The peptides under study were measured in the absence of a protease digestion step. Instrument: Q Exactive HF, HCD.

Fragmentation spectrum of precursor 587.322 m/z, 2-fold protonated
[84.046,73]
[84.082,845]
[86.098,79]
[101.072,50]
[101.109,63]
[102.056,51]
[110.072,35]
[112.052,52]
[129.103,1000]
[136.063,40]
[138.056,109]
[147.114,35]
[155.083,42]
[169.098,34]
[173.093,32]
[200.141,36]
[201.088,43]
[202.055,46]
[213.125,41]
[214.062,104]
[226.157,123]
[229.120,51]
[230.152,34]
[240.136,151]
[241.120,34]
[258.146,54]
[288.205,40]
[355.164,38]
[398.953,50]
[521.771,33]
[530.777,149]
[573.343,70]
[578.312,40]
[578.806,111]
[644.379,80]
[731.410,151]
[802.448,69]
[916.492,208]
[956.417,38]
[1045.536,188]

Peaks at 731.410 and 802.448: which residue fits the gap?
The distance between the peaks is 71.038, which fits the residue mass of alanine (A), 71.037.

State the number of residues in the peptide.
A total of 11 residues.

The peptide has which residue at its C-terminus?
It is leucine or isoleucine (L/I).

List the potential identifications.
KENASAGVERL
Estimated confidence: near certain

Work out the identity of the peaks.
84.082,Imm-K-17
916.492,y9
1045.536,y10
240.136,b2-18
731.410,y7
578.806,precursor-17(2+)
644.379,y6
86.098,Imm-L/I
84.046,Imm-E-18
573.343,y5
802.448,y8
101.109,a1
258.146,b2
102.056,Imm-E
578.312,precursor-18(2+)
288.205,y2
355.164,b3-17
241.120,b2-17
230.152,a2
521.771,b10(2+)